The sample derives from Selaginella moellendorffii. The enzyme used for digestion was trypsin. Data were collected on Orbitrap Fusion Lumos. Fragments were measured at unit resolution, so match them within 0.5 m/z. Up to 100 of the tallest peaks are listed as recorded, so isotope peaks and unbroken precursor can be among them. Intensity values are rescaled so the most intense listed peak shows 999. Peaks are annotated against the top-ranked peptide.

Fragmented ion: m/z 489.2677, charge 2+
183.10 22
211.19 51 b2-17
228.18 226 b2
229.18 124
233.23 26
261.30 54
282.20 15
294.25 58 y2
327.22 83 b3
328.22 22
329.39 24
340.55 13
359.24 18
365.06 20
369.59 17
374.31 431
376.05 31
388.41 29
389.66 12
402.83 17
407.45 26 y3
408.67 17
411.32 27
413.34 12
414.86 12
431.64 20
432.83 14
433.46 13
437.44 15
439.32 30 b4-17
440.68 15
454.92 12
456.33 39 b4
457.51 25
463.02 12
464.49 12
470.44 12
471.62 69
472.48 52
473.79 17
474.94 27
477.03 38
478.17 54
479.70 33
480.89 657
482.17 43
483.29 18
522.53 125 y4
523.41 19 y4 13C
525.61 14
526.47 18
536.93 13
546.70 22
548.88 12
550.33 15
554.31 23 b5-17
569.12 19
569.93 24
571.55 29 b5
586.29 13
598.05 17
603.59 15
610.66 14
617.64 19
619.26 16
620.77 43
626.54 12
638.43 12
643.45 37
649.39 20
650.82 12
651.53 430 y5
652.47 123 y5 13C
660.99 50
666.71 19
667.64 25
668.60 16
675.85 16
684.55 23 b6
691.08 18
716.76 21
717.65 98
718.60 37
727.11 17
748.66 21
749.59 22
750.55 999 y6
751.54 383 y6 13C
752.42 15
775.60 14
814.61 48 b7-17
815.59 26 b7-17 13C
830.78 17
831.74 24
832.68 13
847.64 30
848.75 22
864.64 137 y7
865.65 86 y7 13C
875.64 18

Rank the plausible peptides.
1. LNVEDIFK | 99%

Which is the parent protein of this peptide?
Large ribosomal subunit protein uL3c (SELMODRAFT_430901, D8TAW5), residues 102 to 109 (shared; other genes: 1).

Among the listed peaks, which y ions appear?
y2, y3, y4, y5, y6 and y7.

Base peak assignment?
The peak at m/z 750.55 is y6: the last 6 residues (VEDIFK), charge 1+.